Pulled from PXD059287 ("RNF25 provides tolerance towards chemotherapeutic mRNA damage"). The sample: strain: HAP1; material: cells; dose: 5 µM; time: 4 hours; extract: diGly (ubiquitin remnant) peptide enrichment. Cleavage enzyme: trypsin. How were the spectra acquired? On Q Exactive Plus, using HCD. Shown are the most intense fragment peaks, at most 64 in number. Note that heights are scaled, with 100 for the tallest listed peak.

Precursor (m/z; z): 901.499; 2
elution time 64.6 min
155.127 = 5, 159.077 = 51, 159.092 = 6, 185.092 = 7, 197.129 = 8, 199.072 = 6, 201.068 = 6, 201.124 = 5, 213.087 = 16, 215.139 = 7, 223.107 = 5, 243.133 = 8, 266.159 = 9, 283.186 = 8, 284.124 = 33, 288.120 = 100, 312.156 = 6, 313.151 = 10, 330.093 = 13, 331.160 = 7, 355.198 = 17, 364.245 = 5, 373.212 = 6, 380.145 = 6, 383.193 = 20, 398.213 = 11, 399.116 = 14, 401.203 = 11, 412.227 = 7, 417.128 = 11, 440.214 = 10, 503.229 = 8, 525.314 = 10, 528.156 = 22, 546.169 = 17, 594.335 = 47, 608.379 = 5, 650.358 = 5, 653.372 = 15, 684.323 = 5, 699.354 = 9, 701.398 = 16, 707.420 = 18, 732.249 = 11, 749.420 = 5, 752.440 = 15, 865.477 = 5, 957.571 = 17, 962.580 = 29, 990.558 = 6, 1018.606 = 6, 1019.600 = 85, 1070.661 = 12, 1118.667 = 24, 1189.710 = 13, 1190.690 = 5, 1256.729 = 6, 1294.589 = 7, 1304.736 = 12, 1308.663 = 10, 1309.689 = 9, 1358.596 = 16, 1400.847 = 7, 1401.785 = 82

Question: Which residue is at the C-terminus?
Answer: Lysine (K)

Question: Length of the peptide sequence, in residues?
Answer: 17 amino acid residues.

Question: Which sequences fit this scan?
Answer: SAELPDAVGPIVQLQEK[Label:13C(6)15N(2)]
Certainty: almost certain

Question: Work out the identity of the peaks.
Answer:
155.127 → y1
159.077 → b2
185.092 → internal-PD-CO
213.087 → internal-PD
215.139 → internal-EL-CO
243.133 → internal-EL
266.159 → y2-H2O
284.124 → internal-PDA
288.120 → b3
383.193 → b4-H2O
401.203 → b4
412.227 → y3
440.214 → internal-PDAVG
525.314 → y4
653.372 → y5
684.323 → b7
701.398 → y13++
749.420 → y14-NH3++
752.440 → y6
962.580 → y8
1019.600 → y9
1118.667 → y10
1189.710 → y11
1304.736 → y12
1401.785 → y13